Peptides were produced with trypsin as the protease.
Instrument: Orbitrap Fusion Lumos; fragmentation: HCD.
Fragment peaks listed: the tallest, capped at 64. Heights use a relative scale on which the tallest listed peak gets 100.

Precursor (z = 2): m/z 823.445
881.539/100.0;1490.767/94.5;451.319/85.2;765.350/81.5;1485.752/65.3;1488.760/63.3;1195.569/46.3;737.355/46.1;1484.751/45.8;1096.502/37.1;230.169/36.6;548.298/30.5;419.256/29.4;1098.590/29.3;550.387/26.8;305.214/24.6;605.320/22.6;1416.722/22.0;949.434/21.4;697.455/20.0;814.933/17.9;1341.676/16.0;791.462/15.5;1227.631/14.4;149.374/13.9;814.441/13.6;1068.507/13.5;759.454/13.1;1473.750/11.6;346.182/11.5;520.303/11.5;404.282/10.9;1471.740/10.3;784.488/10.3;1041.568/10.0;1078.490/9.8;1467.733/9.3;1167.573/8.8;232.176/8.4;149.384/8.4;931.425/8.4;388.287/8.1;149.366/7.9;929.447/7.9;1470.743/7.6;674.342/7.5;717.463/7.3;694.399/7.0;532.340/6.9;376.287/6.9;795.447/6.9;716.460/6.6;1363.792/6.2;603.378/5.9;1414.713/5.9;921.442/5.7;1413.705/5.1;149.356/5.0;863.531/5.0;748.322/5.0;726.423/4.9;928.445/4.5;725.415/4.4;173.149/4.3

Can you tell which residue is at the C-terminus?
Lysine [K].

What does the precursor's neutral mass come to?
Take the m/z, subtract 1.00728, multiply what remains by 2, and you get 1644.875 Da.

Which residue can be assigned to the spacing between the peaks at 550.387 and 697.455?
The spacing comes out at 147.068. That corresponds to phenylalanine (F), residue mass 147.068.

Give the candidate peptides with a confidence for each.
(+304.21)-NEGC(+57.02)PSFVK(+304.21) (firm, 99%)

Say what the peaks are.
whole tag 305.214; b1 419.256; y1 451.319; a2 520.303; b2 548.298; y2 550.387; b3 605.320; y3 697.455; a4 737.355; b4-17 748.322; b4 765.350; y4 784.488; prec-18(2+) 814.441; prec-17(2+) 814.933; y5-18 863.531; y5 881.539; a6 921.442; b6-18 931.425; b6 949.434; y6 1041.568; a7 1068.507; b7-18 1078.490; b7 1096.502; y7 1098.590; a8 1167.573; b8 1195.569; y8 1227.631